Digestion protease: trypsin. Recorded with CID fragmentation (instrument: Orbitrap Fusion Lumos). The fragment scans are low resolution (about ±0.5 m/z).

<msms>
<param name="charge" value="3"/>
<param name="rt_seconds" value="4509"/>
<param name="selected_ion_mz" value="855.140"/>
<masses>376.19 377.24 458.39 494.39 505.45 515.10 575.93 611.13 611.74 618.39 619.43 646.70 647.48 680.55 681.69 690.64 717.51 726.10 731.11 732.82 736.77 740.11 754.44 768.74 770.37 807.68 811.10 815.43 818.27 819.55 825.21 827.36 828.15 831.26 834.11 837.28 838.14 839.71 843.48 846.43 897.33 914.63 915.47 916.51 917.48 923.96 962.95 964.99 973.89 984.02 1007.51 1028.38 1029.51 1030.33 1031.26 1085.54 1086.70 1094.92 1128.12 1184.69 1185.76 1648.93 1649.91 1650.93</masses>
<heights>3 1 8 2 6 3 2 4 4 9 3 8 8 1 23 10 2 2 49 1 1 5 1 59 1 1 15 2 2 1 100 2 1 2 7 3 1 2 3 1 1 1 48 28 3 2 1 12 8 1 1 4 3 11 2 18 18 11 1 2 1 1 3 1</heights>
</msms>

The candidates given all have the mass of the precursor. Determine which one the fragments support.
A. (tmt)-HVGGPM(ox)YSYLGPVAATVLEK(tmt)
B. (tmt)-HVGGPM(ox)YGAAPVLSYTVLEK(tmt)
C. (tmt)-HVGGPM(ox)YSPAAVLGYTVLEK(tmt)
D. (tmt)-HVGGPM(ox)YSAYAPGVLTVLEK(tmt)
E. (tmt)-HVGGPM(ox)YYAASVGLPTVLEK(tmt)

Choose E, (tmt)-HVGGPM(ox)YYAASVGLPTVLEK(tmt). Looking at matched b and y ions, we get 12 for A, 10 for B, 11 for C, 12 for D and 24 for E.

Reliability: almost certain, 99%
Ions assigned: y1 376.19 | y3 618.39 | y4 717.51 | y6 915.47 | y6++ 458.39 | y7 1028.38 | y8 1085.54 | y9 1184.69 | b8++ 575.93 | b9++ 611.13 | b10++ 646.70 | b11++ 690.64 | b12++ 740.11 | b13++ 768.74 | b14++ 825.21 | b16++ 923.96 | b17++ 973.89 | b18++ 1030.33 | b19++ 1094.92 | b12-H2O++ 731.11 | b11-H2O++ or b11-NH3++ 681.69 | b17-H2O++ or b17-NH3++ 964.99 | y3 isotope 619.43 | y6 isotope 916.51 | y7 isotope 1029.51 | y9 isotope 1185.76